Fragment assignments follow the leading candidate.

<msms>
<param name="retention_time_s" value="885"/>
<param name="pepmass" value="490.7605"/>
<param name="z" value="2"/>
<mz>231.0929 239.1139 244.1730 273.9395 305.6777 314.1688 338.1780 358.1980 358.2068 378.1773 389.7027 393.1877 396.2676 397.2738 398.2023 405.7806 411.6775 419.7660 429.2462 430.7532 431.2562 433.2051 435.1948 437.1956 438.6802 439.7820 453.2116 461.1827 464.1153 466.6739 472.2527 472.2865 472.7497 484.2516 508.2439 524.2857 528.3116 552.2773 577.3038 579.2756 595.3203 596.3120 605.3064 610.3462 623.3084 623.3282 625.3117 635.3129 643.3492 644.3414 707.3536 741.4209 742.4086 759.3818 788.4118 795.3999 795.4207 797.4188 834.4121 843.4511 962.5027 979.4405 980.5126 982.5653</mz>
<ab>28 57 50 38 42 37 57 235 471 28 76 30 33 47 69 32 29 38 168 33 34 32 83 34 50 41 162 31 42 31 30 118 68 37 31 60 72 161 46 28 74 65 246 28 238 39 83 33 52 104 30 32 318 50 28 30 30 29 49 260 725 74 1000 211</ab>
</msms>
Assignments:
y4: 358.21
y5 +A: 429.25
y6 +V: 528.31
y7 +N(deam): 643.35
y8 +V: 742.41
y9 +T: 843.45
b2 +HT: 239.11
b3 +V: 338.18
b4 +N(deam): 453.21
b5 +V: 552.28
b6 +A: 623.31
b9 +PGG: 834.41
b4-18: 435.19
b6-18: 605.31
b8-18: 759.38
a5: 524.29
a6: 595.32
precursor: 980.51
internal-VN(deam)V: 314.17
Suggested sequence: HTVN(deam)VAPGGK
Chance of being right: 99%
PTMs: deamidation on N4
Calculated mass: 979.5087 Da
Mass error: -2.3 ppm
Source protein: Multicopper oxidase PcoA (CCNA_01015, A0A0H3C598)
Position in protein: 511-520
Measured neutral mass: 979.506 Da
Order not shown by the fragments: P7-G9

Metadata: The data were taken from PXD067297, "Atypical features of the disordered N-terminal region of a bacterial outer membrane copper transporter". The specimen is from Caulobacter vibrioides NA1000. Sample conditions: strain: NA1000; medium: PYE. The protease here was trypsin. The measurements were made on timsTOF Pro.